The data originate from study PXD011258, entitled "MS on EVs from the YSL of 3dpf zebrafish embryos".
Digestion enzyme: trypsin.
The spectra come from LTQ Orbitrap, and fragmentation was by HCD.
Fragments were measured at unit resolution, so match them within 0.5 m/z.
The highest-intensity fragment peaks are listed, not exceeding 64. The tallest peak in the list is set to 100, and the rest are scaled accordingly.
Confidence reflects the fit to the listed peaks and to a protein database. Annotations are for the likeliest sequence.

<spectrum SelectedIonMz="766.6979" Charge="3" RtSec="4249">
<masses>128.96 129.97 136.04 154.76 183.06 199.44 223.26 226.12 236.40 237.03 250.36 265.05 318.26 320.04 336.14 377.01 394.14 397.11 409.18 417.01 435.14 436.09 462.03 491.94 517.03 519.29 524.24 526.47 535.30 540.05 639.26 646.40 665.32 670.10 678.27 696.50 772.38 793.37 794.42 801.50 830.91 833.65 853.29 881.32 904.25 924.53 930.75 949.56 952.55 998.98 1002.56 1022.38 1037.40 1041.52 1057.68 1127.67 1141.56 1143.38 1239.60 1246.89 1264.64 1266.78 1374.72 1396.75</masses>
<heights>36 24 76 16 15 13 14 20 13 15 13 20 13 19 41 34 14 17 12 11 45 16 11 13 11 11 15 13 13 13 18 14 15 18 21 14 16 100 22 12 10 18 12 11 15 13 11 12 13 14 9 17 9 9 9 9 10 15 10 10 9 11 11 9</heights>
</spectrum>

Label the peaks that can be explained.
y(3) = 377.01; y(5) = 639.26; y(7) = 793.37; y(7)++ = 397.11; y(8) = 924.53; b(3) = 336.14; b(4) = 435.14; b(6)++ = 318.26; b(9)++ = 491.94; b(12) = 1374.72; y(1)-H2O = 128.96; y(6)-H2O = 678.27; y(18)-H2O++ = 1041.52; b(17)-H2O++ = 952.55; imm. Y = 136.04; b(4) 13C = 436.09; y(7) 13C = 794.42

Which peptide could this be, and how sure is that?
VVHVVTSEMDNYMPGVYTEK
Assignment confidence: 99%

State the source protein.
Catenin alpha-1 (ctnna1, Q9PVF8), residues 552 to 571.

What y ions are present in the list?
y3, y5, y7 and y8.

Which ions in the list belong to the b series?
b3, b4, b6, b9 and b12.

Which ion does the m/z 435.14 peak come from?
The peak at m/z 435.14 is b(4): the first 4 residues (VVHV), charge 1+.